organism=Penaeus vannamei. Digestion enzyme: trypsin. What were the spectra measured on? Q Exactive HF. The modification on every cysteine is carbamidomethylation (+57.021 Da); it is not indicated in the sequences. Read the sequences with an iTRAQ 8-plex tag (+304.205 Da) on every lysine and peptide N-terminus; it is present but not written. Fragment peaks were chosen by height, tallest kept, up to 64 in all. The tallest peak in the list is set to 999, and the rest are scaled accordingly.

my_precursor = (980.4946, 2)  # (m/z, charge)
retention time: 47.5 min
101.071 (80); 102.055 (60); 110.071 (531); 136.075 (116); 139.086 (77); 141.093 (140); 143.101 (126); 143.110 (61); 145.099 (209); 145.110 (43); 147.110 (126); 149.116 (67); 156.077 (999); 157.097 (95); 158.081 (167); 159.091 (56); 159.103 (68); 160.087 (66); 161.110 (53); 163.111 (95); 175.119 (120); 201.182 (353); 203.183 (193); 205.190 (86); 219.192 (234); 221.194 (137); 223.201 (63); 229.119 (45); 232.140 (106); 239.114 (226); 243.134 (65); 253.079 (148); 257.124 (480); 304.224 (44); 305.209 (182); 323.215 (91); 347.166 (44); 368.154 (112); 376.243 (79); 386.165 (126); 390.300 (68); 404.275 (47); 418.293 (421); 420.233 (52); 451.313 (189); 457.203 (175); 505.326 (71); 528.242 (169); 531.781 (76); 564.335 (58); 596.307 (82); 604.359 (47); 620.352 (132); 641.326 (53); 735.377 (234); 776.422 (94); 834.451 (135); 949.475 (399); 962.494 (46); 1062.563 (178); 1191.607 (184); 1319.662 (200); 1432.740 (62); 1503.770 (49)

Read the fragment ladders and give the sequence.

Precursor m/z = 980.4946, charge = 2+, neutral mass = 1958.975 Da.

y series, C-terminal end first, starting from the mass of water plus a proton (19.018):
y1 156.077: +137.059 = H
y2 257.124: +101.047 = T
y3 386.165: +129.041 = E
y4 457.203: +71.038 = A
y5 528.242: +71.039 = A
y6 641.326: +113.084 = L/I
Spacing between the final y ion and MH+: 1318.66 = residues left unassigned

b-ion ladder, read starting at the N-terminus, from a single proton (1.007):
b1 418.293: +417.286 = L/I with the terminal +304.21
b2 505.326: +87.033 = S
b3 620.352: +115.026 = D
b4 735.377: +115.025 = D
b5 834.451: +99.074 = V
b6 949.475: +115.024 = D
b7 1062.563: +113.088 = L/I
b8 1191.607: +129.044 = E
b9 1319.662: +128.055 = Q
b10 1432.740: +113.078 = L/I
b11 1503.770: +71.030 = A

The peptide assignment is LSDDVDLEQIAAETH, for which the calculated mass is 1958.974 Da. These steps cannot tell L from I.

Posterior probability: 99%
Matched peaks:
  101.071 immonium Q
  102.055 immonium E
  110.071 immonium H
  156.077 y1
  229.119 int(DL)
  239.114 y2-H2O
  243.134 int(LE)
  257.124 y2
  368.154 y3-H2O
  386.165 y3
  390.300 a1
  418.293 b1
  457.203 y4
  505.326 b2
  528.242 y5
  620.352 b3
  641.326 y6
  735.377 b4
  834.451 b5
  949.475 b6
  1062.563 b7
  1191.607 b8
  1319.662 b9
  1432.740 b10
  1503.770 b11